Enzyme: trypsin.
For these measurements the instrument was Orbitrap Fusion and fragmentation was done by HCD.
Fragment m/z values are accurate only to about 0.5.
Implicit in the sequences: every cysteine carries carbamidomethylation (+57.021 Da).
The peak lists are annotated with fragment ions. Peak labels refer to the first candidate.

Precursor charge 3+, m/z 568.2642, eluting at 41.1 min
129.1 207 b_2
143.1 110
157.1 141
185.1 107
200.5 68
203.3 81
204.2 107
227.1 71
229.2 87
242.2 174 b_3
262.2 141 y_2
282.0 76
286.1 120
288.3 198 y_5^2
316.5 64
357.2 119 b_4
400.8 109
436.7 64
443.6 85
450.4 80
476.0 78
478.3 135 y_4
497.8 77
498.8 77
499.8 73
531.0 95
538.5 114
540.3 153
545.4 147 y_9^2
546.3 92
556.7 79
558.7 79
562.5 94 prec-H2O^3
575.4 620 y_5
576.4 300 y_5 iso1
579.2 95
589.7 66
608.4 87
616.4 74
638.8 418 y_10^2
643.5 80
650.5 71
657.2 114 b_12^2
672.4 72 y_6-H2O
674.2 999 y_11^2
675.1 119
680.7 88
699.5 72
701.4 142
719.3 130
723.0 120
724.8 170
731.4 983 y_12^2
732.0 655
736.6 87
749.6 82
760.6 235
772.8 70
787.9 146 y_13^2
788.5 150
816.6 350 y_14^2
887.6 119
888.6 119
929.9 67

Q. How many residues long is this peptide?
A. It contains 15 residues.

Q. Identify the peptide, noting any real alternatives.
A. AGLDAWRDQDPSESR
Probability correct: 0.99
Alternative assignments: none

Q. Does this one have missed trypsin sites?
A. 1 left uncut: after R7.